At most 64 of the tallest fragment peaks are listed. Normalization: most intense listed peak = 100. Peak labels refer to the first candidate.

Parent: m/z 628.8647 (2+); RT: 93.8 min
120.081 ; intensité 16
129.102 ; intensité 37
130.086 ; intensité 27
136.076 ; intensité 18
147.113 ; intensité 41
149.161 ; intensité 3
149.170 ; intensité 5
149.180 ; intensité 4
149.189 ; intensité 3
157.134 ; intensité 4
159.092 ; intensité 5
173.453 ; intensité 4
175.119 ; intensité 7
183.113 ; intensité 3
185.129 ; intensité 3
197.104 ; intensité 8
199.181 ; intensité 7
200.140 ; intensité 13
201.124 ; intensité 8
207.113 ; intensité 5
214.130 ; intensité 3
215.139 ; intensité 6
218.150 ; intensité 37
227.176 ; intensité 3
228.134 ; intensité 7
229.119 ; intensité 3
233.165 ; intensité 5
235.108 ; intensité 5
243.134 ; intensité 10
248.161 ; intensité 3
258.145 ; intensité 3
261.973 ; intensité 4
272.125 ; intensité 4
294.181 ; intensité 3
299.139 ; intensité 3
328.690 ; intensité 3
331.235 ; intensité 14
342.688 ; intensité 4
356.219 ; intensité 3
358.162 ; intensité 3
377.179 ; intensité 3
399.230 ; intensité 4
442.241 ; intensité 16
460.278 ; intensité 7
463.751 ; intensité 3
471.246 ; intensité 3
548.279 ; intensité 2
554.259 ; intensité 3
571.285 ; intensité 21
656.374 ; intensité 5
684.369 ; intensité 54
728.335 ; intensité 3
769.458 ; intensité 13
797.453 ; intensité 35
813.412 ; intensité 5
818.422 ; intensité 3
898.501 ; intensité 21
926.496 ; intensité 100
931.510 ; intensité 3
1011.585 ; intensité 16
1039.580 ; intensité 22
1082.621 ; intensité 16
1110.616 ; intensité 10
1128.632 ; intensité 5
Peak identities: 129.102 -> y1-H2O; 130.086 -> y1-NH3; 147.113 -> y1; 157.134 -> int(LA-CO); 185.129 -> int(LA); 197.104 -> b2-NH3; 199.181 -> int(LI-CO); 200.140 -> y2-H2O; 201.124 -> y2-NH3; 214.130 -> b2; 215.139 -> int(EL-CO); 218.150 -> y2; 227.176 -> int(LI); 229.119 -> int(LD); 243.134 -> int(EL); 331.235 -> y3; 342.688 -> b6++; 356.219 -> int(ELI); 358.162 -> int(LDE); 399.230 -> b7++; 442.241 -> b4; 460.278 -> y4; 463.751 -> b8++; 471.246 -> int(LDEL); 554.259 -> b5-NH3; 571.285 -> b5; 656.374 -> a6; 684.369 -> b6; 769.458 -> a7; 797.453 -> b7; 898.501 -> a8; 926.496 -> b8; 1011.585 -> a9; 1039.580 -> b9; 1082.621 -> a10; 1110.616 -> b10
Ranking:
  GRLDELIELAK (99%)
Modified residues: none
Precursor error: +1.0 ppm
Cleavages seen: 8 of 10
Protein: DUF4015 domain-containing protein (HMPREF0397_1175, D5RD90)
Protein positions: 157-167
Organism: Fusobacterium nucleatum
Precursor neutral mass: 1255.715 Da

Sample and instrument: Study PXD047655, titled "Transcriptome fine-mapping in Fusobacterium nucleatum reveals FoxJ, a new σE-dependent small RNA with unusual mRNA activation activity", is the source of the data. The sample under study is from Fusobacterium nucleatum subsp. nucleatum ATCC 23726. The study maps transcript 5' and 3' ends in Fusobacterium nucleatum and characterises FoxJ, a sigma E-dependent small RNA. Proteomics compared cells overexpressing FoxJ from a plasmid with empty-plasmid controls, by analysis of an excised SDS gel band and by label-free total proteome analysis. Experimental condition: strain: ATCC 23726; material: cells; genome: NZ_CP028109.1. The protease used was trypsin. Data were collected with HCD fragmentation on Orbitrap Fusion.